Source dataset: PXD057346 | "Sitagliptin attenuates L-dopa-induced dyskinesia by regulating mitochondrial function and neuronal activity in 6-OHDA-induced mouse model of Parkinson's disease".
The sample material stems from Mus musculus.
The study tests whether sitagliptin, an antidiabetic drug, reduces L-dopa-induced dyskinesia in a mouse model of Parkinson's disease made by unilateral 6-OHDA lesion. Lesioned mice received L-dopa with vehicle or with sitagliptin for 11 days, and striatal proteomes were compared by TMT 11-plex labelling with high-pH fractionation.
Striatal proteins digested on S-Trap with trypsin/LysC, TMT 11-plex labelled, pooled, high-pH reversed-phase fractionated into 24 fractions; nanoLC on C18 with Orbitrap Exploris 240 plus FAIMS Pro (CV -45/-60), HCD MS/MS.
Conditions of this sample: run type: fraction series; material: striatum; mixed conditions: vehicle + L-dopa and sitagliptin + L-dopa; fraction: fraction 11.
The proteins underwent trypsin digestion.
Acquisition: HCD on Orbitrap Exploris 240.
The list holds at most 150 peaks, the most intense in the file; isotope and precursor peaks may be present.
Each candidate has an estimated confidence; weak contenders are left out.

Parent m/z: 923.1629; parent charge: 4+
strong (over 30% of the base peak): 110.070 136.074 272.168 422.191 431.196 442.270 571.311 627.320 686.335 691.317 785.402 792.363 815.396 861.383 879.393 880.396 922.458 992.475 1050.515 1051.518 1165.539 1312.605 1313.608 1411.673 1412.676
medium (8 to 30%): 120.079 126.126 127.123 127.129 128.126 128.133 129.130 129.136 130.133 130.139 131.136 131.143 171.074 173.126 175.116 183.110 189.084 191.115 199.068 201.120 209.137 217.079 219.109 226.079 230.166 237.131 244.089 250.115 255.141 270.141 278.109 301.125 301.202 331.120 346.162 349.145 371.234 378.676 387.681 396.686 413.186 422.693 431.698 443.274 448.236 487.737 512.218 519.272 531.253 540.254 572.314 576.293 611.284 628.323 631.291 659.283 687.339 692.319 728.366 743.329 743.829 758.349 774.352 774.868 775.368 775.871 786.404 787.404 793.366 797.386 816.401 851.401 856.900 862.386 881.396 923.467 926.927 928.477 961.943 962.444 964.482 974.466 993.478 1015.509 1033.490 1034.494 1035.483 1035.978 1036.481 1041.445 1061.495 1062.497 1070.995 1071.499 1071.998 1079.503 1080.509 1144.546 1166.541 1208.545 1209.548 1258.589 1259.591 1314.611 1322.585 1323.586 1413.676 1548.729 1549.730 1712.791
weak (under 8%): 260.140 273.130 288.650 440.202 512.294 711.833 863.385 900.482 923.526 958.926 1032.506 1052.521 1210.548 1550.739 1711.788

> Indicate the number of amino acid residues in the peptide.
Length: 31 residues.

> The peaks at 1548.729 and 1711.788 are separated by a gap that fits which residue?
Difference 163.059, in line with tyrosine (Y) (residue mass 163.063).

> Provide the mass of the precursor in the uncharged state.
Using (m/z − 1.00728) × 4, the mass is 3688.622 Da.

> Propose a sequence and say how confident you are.
[TMT6plex]-AM[Oxidation]AGDTSLSENYAFAGM[Oxidation]YHVFDQHVDEAVPR
Estimated confidence: firm
Runners-up: none found

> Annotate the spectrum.
immonium H 110.07, immonium F 120.08, reporter 126.13, reporter 127.12, reporter 127.13, reporter 128.13, reporter 128.13, reporter 129.13, reporter 129.14, reporter 130.13, reporter 130.14, reporter 131.14, reporter 131.14, immonium Y 136.07, int. TS-H2O 171.07, int. SL-CO 173.13, y1 175.12, int. SL-H2O 183.11, int. TS 189.08, int. AF-CO 191.12, int. DT-H2O 199.07, int. SL 201.12, int. HV-CO 209.14, int. DT 217.08, int. AF 219.11, int. EN-H2O 226.08, whole tag 230.17, int. HV 237.13, int. EN 244.09, int. NY-CO 250.12, y2-NH3 255.14, y2 272.17, int. YH-CO 273.13, int. NY 278.11, int. YH 301.13, b1 301.20, int. SEN 331.12, int. NYA 349.15, y3 371.23, y4 442.27, y4 M+1 443.27, b2 448.24, b4-CH4SO 512.29, b3 519.27, y5 571.31, y5 M+1 572.31, b4 576.29, b5-CH4SO 627.32, b5-CH4SO M+1 628.32, y6 686.34, y6 M+1 687.34, b5 691.32, b5 M+1 692.32, b6-CH4SO 728.37, b6-H2O 774.35, y13^2+ 774.87, y13^2+ M+1 775.37, y13^2+ M+2 775.87, y7 785.40, y7 M+1 786.40, y7 M+2 787.40, b6 792.36, b6 M+1 793.37, b7-CH4SO 815.40, b7-CH4SO M+1 816.40, a7 851.40, b7-H2O 861.38, b7-H2O M+1 862.39, b7-H2O M+2 863.39, b7 879.39, b7 M+1 880.40, b7 M+2 881.40, b8-CH4SO 928.48, a8 964.48, b8-H2O 974.47, b8 992.48, b8 M+1 993.48, b9-CH4SO 1015.51, y9-H2O 1032.51, y9-NH3 1033.49, y9-NH3 M+1 1034.49, y9 1050.52, a9 1051.52, a9 M+1 1052.52, b9-H2O 1061.50, b9-H2O M+1 1062.50, b9 1079.50, b9 M+1 1080.51, b10-CH4SO 1144.55, y10 1165.54, y10 M+1 1166.54, b10 1208.55, b10 M+1 1209.55, b10 M+2 1210.55, b11-CH4SO 1258.59, b11-CH4SO M+1 1259.59, y11 1312.61, y11 M+1 1313.61, y11 M+2 1314.61, b11 1322.59, b11 M+1 1323.59, y12 1411.67, y12 M+1 1412.68, y12 M+2 1413.68, y13 1548.73, y13 M+1 1549.73, y13 M+2 1550.74, y14 1711.79, y14 M+1 1712.79